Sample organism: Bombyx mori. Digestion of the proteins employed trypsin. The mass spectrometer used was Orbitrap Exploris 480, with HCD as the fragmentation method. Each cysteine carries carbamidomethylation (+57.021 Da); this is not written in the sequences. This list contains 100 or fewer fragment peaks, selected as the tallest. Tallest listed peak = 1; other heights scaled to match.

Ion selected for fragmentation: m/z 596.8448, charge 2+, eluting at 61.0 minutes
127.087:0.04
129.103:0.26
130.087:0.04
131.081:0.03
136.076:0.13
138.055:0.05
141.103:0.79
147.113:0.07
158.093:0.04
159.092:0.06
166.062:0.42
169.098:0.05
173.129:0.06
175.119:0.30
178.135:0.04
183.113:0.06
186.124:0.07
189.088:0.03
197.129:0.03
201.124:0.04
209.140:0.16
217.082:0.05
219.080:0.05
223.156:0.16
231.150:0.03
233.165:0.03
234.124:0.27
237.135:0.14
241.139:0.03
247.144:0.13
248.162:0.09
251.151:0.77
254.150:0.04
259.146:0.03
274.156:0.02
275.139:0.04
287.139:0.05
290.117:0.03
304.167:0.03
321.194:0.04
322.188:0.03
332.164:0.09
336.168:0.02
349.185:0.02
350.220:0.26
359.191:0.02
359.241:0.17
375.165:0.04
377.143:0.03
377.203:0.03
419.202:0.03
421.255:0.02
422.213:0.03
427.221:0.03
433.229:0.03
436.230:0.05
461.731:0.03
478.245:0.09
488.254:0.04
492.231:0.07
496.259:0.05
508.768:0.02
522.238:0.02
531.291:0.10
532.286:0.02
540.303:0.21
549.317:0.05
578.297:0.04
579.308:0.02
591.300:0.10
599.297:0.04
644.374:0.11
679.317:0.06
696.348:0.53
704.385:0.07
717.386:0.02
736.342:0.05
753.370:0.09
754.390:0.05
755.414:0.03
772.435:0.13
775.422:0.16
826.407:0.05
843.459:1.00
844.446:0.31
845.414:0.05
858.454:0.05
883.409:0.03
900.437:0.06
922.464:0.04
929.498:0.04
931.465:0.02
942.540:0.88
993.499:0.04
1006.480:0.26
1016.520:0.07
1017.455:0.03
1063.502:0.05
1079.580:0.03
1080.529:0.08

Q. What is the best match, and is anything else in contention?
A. IHVAQIGDALR (0.99)

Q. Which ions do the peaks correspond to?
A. 942.540 is y9 | 251.151 is b2 | 175.119 is y1 | 350.220 is b3 | 540.303 is y10++ | 359.241 is y3 | 223.156 is a2 | 772.435 is y7 | 644.374 is y6 | 531.291 is y5 | 549.317 is b5 | 436.230 is int. HVAQ | 158.093 is y1-NH3 | 755.414 is y7-NH3 | 532.286 is b5-NH3 | 421.255 is b4

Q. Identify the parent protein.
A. EF-hand domain-containing protein (733135, A0A8R2G8R8), residues 33 to 43.